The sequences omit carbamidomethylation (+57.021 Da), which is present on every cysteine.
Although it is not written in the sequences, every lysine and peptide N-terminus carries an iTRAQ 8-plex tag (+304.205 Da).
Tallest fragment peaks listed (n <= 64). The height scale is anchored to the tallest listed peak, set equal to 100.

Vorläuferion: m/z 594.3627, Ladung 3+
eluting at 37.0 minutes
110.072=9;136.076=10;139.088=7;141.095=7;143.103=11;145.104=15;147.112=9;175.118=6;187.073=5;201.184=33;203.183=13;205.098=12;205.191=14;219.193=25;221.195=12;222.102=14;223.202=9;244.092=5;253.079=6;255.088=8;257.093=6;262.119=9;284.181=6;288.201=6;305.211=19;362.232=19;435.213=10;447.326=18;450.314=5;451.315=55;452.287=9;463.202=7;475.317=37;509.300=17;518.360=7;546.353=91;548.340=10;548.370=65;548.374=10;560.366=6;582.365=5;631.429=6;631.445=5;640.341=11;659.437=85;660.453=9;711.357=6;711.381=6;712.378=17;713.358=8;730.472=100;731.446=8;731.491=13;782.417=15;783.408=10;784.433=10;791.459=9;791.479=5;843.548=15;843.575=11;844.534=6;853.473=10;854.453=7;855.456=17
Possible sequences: {"GLALALFGGEPK": "firm"}
Elemental formula: C69[13C]14H137N19[15N]2O21
Calculated monoisotopic mass: 1780.0708 Da
Error: -2.6 ppm
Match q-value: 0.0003
Assigned peaks:
110.072=9 = ?;136.076=10 = ?;139.088=7 = ?;141.095=7 = ?;143.103=11 = ?;145.104=15 = ?;147.112=9 = ?;175.118=6 = ?;187.073=5 = ?;201.184=33 = ?;203.183=13 = ?;205.098=12 = internal FG;205.191=14 = ?;219.193=25 = ?;221.195=12 = ?;222.102=14 = ?;223.202=9 = ?;244.092=5 = internal GGE;253.079=6 = ?;255.088=8 = ?;257.093=6 = ?;262.119=9 = internal FGG;284.181=6 = ?;288.201=6 = ?;305.211=19 = whole tag;362.232=19 = b1;435.213=10 = ?;447.326=18 = a2;450.314=5 = ?;451.315=55 = y1;452.287=9 = ?;463.202=7 = ?;475.317=37 = b2;509.300=17 = ?;518.360=7 = a3;546.353=91 = b3;548.340=10 = ?;548.370=65 = y2;548.374=10 = ?;560.366=6 = ?;582.365=5 = ?;631.429=6 = ?;631.445=5 = a4;640.341=11 = ?;659.437=85 = b4;660.453=9 = ?;711.357=6 = ?;711.381=6 = ?;712.378=17 = ?;713.358=8 = ?;730.472=100 = b5;731.446=8 = ?;731.491=13 = ?;782.417=15 = ?;783.408=10 = ?;784.433=10 = ?;791.459=9 = y5;791.479=5 = ?;843.548=15 = b6;843.575=11 = ?;844.534=6 = ?;853.473=10 = ?;854.453=7 = ?;855.456=17 = ?

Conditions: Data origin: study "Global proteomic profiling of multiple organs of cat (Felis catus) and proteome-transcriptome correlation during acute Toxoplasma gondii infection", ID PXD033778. The sample was obtained from Felis catus. The enzyme used for digestion was trypsin. What were the spectra measured on? TripleTOF 5600.